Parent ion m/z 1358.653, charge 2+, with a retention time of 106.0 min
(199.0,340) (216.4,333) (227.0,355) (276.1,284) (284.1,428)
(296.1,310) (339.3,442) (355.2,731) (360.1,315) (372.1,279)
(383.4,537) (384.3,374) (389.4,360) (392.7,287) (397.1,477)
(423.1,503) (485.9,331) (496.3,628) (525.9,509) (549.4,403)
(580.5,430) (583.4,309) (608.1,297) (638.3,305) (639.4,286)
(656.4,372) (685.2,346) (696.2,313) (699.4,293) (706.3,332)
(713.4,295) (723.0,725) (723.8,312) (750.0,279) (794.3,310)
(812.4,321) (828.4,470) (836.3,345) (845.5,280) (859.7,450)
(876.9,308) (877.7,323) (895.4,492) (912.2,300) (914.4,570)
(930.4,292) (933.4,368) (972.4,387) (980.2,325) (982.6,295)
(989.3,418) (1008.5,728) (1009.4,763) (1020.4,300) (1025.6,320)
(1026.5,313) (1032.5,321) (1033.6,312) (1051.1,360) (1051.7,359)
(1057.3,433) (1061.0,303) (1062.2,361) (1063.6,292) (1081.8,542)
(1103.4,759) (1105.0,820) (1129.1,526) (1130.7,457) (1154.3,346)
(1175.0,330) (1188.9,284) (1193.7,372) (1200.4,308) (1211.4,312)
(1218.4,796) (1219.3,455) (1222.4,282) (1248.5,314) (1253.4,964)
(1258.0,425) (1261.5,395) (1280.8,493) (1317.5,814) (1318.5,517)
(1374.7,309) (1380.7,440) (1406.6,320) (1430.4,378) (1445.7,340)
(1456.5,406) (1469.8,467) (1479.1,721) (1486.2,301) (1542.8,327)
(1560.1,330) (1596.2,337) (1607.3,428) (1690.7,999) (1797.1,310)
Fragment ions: y9 (1103.4); y10 +D (1218.4); y11 +V (1317.5); y12 +L (1430.4); y14 +ME (1690.7); b2 +LI (227.0); b3 +G (284.1); b4 +V (383.4); b5 +L (496.3); b8 +TSQ (812.4); y5-NH3 (608.1); y10 13C (1219.3); y11 13C (1318.5)
Likeliest peptide: LIGVLTSQTIMELVDDEM[+15.9949]SEDYAK
Confidence: 99%
Runners-up: none in contention
PTMs: oxidation on M18
Formula: C116H190N26O44S2
Cleavages seen: 10 of 23
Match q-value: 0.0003
Source protein: Magnesium transporter MgtE (mgtE, D6GTE7)
Protein positions: 250-273
Order not shown by the fragments: T6-Q8, T9-I10, M11-E12, D16-K24

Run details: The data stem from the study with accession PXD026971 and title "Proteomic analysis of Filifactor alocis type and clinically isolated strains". The sample is from Filifactor alocis. Sample details: material: cells; medium: fastidious anaerobe agar; time: 3 days; extract: tryptic digest (PreOmics iST). Protein digestion was performed with trypsin. Which instrument and fragmentation? Orbitrap Fusion and HCD. Fragment tolerance: 0.5 m/z.